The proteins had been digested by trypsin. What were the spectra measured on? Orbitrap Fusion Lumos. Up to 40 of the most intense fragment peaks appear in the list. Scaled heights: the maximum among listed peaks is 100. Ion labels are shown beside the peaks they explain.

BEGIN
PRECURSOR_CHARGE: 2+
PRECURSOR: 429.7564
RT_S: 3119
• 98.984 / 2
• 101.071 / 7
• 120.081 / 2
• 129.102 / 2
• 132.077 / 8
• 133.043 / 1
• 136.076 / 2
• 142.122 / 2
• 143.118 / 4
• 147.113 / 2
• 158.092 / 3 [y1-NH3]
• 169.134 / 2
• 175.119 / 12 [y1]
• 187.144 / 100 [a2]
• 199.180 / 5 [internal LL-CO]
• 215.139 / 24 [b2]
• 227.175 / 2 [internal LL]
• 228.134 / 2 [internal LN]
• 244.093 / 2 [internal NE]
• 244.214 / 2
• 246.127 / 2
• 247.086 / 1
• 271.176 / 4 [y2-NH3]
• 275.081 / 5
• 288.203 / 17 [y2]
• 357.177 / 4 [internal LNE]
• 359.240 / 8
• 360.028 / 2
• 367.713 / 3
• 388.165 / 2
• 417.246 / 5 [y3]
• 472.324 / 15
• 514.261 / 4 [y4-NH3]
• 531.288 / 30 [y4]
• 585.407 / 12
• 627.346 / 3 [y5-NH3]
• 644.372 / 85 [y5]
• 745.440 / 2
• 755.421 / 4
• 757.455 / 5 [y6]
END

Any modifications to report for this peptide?
No modification to report.

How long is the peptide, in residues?
The peptide is 7 residues long.

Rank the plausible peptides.
TLLNEIR
Match probability: 99%

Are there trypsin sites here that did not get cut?
No.

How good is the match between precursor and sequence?
Theory gives m/z 429.7558; the error is then +1.4 ppm.

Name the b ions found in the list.
b2.